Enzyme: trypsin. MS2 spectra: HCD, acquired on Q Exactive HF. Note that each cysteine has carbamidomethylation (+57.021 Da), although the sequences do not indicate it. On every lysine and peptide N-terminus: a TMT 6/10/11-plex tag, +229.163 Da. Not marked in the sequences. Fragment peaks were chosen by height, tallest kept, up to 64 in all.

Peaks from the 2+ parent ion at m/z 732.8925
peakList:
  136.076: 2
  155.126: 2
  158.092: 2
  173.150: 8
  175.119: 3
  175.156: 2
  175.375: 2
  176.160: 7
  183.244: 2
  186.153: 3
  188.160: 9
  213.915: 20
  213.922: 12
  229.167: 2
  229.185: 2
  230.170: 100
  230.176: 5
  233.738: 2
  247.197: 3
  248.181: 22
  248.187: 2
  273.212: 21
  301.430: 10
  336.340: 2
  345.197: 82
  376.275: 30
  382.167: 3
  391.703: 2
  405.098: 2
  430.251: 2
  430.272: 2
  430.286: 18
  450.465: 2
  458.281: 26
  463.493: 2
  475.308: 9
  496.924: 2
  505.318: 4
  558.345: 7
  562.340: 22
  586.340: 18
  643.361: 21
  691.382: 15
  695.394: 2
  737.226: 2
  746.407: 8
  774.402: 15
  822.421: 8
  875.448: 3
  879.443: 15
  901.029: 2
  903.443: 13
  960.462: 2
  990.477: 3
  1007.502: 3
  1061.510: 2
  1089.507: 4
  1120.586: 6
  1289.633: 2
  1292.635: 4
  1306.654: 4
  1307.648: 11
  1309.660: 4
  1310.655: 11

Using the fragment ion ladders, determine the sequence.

The precursor, m/z 732.8925 with charge state 2+, has neutral mass 1463.770 Da.

The y ions, taken from the C-terminus, build up from water plus a proton (19.018):
y1 376.275: +357.257 = K(+229.16)
y2 505.318: +129.043 = E
y3 562.340: +57.022 = G
y4 691.382: +129.042 = E
y5 822.421: +131.039 = M
y6 879.443: +57.022 = G
y7 1007.502: +128.059 = Q
y8 1120.586: +113.084 = L/I
What remains between the final y ion and the whole peptide (MH+)? 344.19 = D with the terminal +229.16

b ions: N-terminus first, starting mass one proton (1.007):
b1 345.197: +344.190 = D with the terminal +229.16
b2 458.281: +113.084 = L/I
b3 586.340: +128.059 = Q
b4 643.361: +57.021 = G
b5 774.402: +131.041 = M
b6 903.443: +129.041 = E
b7 960.462: +57.019 = G
b8 1089.507: +129.045 = E
Spacing between the final b ion and MH+ minus water: 357.26 = K(+229.16)

Peptide: DLQGMEGEK | calculated mass: 1463.770 Da. The mass differences alone cannot distinguish L from I.

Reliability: 99%
Assignments: 376.28 = y1, 505.32 = y2, 562.34 = y3, 691.38 = y4, 822.42 = y5, 879.44 = y6, 1007.50 = y7, 1120.59 = y8, 345.20 = b1, 458.28 = b2, 586.34 = b3, 643.36 = b4, 774.40 = b5, 903.44 = b6, 960.46 = b7, 1089.51 = b8, 990.48 = y7-NH3, 430.29 = a2, 558.35 = a3, 746.41 = a5, 875.45 = a6, 1061.51 = a8, 230.17 = cleaved tag